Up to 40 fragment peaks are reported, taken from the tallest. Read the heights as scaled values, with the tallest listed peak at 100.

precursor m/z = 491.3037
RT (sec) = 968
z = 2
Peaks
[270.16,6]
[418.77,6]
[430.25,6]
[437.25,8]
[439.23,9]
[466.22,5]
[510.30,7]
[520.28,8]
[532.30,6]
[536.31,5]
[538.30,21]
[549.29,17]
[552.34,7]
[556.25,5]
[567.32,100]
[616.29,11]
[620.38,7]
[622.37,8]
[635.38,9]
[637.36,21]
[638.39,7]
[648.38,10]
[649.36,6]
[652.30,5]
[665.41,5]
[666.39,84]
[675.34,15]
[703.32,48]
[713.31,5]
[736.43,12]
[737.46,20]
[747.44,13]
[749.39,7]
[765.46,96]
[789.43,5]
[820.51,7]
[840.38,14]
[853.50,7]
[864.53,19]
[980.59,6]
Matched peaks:
b(4)+: 430.25
internal VTHV: 437.25
internal TVTH: 439.23
y(5)+: 552.34
b(5)+: 567.32
y(6)-H2O+: 635.38
a(6)+: 638.39
b(6)-H2O+: 648.38
b(6)-NH3+: 649.36
b(6)+: 666.39
a(7)+: 737.46
b(7)-H2O+: 747.44
b(7)+: 765.46
y(8)+: 853.50
b(8)+: 864.53
Leading candidate: KTVTHVVVV 0.99
Modified residues: none | Molecular formula: C45H80N12O12 | Error: -9.2 ppm | Intensity explained: 60% | From protein: ETS-related transcription factor Elf-2 (ELF2, Q15723) | Order taken from the database: T2-T4

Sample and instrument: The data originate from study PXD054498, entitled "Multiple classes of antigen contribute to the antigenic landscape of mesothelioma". organism=Homo sapiens. Experimental condition: material: pleural effusion cells; clinical group: epithelioid malignant pleural mesothelioma; extract: HLA class I peptides (W6/32 immunoprecipitation). The peptides went into the measurement without being digested by a protease. MS instrument: Bruker Daltonics timsTOF series.